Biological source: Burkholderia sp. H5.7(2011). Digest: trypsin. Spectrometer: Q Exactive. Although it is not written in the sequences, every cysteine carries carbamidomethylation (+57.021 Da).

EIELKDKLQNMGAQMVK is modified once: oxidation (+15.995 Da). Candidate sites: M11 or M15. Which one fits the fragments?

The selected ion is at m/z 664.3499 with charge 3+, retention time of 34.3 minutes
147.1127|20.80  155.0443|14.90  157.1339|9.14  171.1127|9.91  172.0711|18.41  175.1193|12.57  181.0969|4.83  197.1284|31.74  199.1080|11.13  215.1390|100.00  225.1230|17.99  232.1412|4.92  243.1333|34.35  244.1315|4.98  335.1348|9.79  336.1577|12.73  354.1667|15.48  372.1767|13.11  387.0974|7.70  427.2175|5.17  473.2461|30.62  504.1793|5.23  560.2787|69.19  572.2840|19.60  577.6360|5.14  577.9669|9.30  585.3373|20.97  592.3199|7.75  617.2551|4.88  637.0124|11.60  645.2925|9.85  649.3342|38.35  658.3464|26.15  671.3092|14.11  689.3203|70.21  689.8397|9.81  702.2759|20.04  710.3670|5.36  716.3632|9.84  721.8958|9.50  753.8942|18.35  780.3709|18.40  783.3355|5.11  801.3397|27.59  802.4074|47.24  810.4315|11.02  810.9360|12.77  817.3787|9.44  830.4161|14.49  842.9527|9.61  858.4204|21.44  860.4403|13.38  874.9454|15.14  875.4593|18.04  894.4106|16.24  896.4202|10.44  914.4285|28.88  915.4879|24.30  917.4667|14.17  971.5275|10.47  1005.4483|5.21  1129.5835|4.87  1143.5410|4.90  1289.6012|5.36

Compatible with y5 at 592.3199 and y6 at 649.3342: M15. Not compatible: M11. Modified at M15: EIELKDKLQNMGAQM[Oxidation]VK.

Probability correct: 0.99
Fragment matches:
* 147.1127 = y1
* 592.3199 = y5
* 649.3342 = y6
* 780.3709 = y7
* 894.4106 = y8
* 689.8397 = y12 2+
* 753.8942 = y13 2+
* 810.4315 = y14 2+
* 874.9454 = y15 2+
* 243.1333 = b2
* 372.1767 = b3
* 585.3373 = y6-CH4SO
* 830.4161 = y8-CH4SO
* 1005.4483 = y9-NH3
* 721.8958 = y13-CH4SO 2+
* 842.9527 = y15-CH4SO 2+
* 225.1230 = b2-H2O
* 354.1667 = b3-H2O
* 710.3670 = b6-H2O
* 215.1390 = a2
* 658.3464 = parent-H2O 3+
* 810.9360 = y14 2+ iso1